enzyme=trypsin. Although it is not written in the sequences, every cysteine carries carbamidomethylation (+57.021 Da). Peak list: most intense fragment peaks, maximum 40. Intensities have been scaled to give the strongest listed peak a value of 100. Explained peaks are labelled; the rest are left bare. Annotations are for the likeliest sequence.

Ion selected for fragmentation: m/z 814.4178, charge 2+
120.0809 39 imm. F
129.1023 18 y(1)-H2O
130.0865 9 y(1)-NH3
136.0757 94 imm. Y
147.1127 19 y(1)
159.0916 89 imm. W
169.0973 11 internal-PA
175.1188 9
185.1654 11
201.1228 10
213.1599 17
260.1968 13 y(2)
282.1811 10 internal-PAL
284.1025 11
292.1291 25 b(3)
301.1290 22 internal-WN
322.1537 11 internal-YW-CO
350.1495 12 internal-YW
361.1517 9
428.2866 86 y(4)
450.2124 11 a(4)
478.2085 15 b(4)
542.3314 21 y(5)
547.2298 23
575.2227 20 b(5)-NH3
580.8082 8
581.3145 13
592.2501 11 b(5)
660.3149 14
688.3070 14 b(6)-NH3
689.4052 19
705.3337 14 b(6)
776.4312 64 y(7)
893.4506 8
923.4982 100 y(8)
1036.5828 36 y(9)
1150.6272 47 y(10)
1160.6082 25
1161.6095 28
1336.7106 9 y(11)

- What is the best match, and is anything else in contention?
  AGYWNLFSFNPALK, 99%

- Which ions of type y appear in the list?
  y1, y2, y4, y5, y7, y8, y9, y10 and y11.

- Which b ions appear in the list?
  b3, b4, b5 and b6.